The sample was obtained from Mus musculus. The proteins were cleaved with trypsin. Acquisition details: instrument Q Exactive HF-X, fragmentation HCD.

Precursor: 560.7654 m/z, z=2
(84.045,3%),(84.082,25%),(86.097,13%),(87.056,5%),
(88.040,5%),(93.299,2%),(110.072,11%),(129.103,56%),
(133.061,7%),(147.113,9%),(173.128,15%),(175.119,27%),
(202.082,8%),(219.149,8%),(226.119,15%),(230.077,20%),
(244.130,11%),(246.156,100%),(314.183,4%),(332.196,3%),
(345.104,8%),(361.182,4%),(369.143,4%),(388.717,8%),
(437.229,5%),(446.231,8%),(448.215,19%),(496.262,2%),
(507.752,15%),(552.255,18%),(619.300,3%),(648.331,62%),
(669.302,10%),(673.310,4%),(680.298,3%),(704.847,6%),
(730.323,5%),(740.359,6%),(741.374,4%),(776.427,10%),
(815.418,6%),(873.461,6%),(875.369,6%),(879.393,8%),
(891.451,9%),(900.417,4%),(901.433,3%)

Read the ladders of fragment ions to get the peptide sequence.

The precursor m/z of 560.7654 at charge 2+ translates to a neutral mass of 1119.516 Da.

From a start of water plus a proton (19.018), the y ions read from the C-terminal end:
y1 175.119: +156.101 = R
y2 246.156: +71.037 = A
y3 361.182: +115.026 = D
y4 448.215: +87.033 = S
y6 648.331: +200.116 = a mass that would fit L/I + S, or T + V
y7 776.427: +128.096 = K
y8 891.451: +115.024 = D
From the final y ion to the full peptide (MH+): 229.07 = a mass that would fit D + N

b fragments, read from the N-terminus, starting with one proton (1.007):
b2 230.077: +229.070 = a mass that would fit D + N
b3 345.104: +115.027 = D
b(n) 673.310: +328.206 = an unread stretch
b(n) 875.369: +202.059 = a mass that would fit A + M, or C + V, or D + S
From the last b ion up to MH+ less water: 227.14 = a mass that would fit A + R, or K + V, or L/I + N, or Q + V

Putting the steps together: <229.070>DK<200.116>SDAR. This is not a full sequence.

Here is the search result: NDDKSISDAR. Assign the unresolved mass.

ND weighs 229.070, for the gap of 229.070.
SI weighs 200.116, for the gap of 200.116.
The peptide's calculated mass is 1119.516 Da.

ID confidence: 99%
Peaks accounted for:
84.082,Imm-K-NH3
86.097,Imm-L/I
87.056,a1
88.040,Imm-D
175.119,y1
202.082,a2
230.077,b2
244.130,internal DK
246.156,y2
345.104,b3
361.182,y3
388.717,y7++
437.229,y8-H2O++
446.231,y8++
448.215,y4
552.255,precursor-NH3++
648.331,y6
673.310,b6
776.427,y7
875.369,b8
891.451,y8